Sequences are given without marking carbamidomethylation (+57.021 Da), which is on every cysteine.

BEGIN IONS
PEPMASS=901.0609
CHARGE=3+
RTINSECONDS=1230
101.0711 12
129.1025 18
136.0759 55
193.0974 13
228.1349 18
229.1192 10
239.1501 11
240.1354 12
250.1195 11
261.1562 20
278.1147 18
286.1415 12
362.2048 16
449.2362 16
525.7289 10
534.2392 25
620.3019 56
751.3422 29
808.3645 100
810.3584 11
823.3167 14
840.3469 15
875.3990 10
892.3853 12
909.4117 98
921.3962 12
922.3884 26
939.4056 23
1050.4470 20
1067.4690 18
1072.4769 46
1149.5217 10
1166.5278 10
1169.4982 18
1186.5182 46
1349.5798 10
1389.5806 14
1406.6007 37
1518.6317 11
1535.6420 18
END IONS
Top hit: QKFM[Oxidation]CEVQVEGYNYTGMGNSTNK
How sure: 0.99
Mods: oxidation on M4; Chemical formula: C113H173N31O40S3; Monoisotopic mass: 2700.1618 Da; Error: -0.4 ppm; Bonds covered: 15 of 22; Protein: ATP-dependent RNA helicase A (DHX9, Q08211); Location: 32-54
Fragment ions: 808.3645 [y8+] | 909.4117 [y9+] | 620.3019 [y6+] | 136.0759 [Imm-Y] | 1072.4769 [y10+] | 1186.5182 [y11+] | 1406.6007 [y13+] | 751.3422 [y7+] | 922.3884 [b7-NH3+] | 534.2392 [b8++] | 939.4056 [b7+] | 261.1562 [y2+] | 1050.4470 [b8-NH3+] | 278.1147 [int(YN)] | 1067.4690 [b8+] | 129.1025 [y1-H2O+] | 1169.4982 [y11-NH3+] | 1535.6420 [y14+] | 228.1349 [int(VQ)] | 449.2362 [y4+] | 362.2048 [y3+] | 840.3469 [b6+] | 1389.5806 [y13-NH3+] | 823.3167 [b6-NH3+] | 892.3853 [y9-NH3+] | 101.0711 [a1+] | 921.3962 [b7-H2O+] | 240.1354 [b2-NH3+] | 286.1415 [int(VEG)] | 1518.6317 [y14-NH3+] | 250.1195 [int(YN-CO)] | 239.1501 [b2-H2O+] | 1166.5278 [b9+] | 525.7289 [b8-NH3++] | 229.1192 [int(EV)] | 1349.5798 [y12+]

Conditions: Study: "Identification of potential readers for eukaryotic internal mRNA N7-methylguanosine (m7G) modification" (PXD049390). Source species: Homo sapiens. The sample: strain: HepG2; material: cell lysate; extract: biotinylated RNA probe streptavidin pull-down; fraction: gel band 02. Proteins were proteolysed with trypsin. Acquisition was done on Orbitrap Fusion Lumos.